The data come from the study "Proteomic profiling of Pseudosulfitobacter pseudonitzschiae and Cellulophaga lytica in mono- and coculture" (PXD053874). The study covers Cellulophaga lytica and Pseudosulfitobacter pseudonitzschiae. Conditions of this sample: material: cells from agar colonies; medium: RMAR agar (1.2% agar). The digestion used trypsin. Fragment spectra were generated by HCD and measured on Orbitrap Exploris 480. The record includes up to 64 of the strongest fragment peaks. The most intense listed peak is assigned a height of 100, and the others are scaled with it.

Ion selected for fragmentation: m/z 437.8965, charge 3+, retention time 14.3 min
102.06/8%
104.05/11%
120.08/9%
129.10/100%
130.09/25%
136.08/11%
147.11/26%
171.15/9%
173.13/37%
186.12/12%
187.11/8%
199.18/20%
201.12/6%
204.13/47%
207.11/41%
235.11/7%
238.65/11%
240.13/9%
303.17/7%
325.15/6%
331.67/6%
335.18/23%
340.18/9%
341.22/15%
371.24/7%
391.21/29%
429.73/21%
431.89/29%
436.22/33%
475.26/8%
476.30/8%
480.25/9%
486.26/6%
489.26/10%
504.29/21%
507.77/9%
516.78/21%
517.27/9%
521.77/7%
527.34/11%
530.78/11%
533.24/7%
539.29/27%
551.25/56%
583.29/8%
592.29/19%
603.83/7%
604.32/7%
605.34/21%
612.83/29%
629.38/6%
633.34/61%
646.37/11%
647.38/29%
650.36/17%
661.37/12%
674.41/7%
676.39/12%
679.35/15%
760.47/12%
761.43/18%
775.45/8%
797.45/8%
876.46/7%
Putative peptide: SFRIEKDTMGK - 99%
Modifications: none
Molecular formula: C56H94N16O18S
Precursor error: +1.8 ppm
Explained intensity: 68%
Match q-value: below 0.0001
From protein: Fumarate hydratase class II (fumC, F0RAG1)
Taxon: Cellulophaga lytica
Residues the ladder does not order: none
Ions assigned:
102.06 imm. E
104.05 imm. M
120.08 imm. F
129.10 y1-H2O
130.09 y1-NH3
147.11 y1
186.12 y2-H2O
187.11 y2-NH3
204.13 y2
207.11 a2
235.11 b2
331.67 y6-NH3^2
335.18 y3
340.18 y6^2
391.21 b3
429.73 b7-H2O^2
431.89 prec-H2O^3
436.22 y4
476.30 a4
480.25 b8-H2O^2
486.26 internal-IEKD
489.26 b8^2
504.29 b4
530.78 y9-NH3^2
533.24 y5-H2O
539.29 y9^2
551.25 y5
583.29 b10^2
605.34 a5
612.83 y10^2
633.34 b5
679.35 y6
761.43 b6
876.46 b7